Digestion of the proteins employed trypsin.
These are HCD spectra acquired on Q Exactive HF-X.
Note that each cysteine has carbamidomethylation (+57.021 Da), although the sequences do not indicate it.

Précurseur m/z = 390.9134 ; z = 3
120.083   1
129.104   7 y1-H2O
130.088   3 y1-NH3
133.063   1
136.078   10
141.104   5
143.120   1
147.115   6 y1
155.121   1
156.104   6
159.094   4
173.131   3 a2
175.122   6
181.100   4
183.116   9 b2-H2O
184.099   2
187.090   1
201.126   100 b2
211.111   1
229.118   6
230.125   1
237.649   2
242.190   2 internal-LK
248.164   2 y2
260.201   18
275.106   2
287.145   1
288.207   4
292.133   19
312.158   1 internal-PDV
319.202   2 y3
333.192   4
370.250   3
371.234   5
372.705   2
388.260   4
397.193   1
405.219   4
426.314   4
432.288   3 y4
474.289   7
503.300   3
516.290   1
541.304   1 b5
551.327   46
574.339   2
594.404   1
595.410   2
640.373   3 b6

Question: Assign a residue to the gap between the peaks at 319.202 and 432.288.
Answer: That is a gap of 113.086, so it matches leucine or isoleucine (L/I) (residue mass 113.084).

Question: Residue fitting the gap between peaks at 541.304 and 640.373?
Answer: The gap equals 99.069 and corresponds to valine (V), which has a residue mass of 99.068.

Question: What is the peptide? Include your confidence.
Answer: SLKPDVVLATK
Confidence: 99%
Other contenders: nothing close
Looks chimeric with: KAIIPAAGLGTR (3+), giving 175.122 y1, 333.192 y3, 426.314 b4, 503.300 y5, 574.339 y6, 594.404 b6